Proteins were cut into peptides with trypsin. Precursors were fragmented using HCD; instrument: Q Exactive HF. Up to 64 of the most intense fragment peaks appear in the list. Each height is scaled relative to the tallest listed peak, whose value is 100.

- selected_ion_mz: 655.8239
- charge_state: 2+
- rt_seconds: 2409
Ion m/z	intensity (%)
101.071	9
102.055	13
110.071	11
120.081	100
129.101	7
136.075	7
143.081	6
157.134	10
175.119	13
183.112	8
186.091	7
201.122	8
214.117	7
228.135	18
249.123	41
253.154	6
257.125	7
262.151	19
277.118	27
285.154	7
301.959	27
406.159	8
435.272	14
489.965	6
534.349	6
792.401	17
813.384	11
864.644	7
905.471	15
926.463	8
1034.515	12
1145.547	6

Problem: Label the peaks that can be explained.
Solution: 101.071 [Imm-Q]; 102.055 [Imm-E]; 120.081 [Imm-F]; 175.119 [y1]; 228.135 [int(LN)]; 249.123 [a2]; 277.118 [b2]; 406.159 [b3]; 435.272 [y3]; 792.401 [y6]; 905.471 [y7]; 1034.515 [y8]; 1145.547 [y9-H2O]

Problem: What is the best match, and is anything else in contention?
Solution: FEELNQDLFR, probability 0.99

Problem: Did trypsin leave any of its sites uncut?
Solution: None.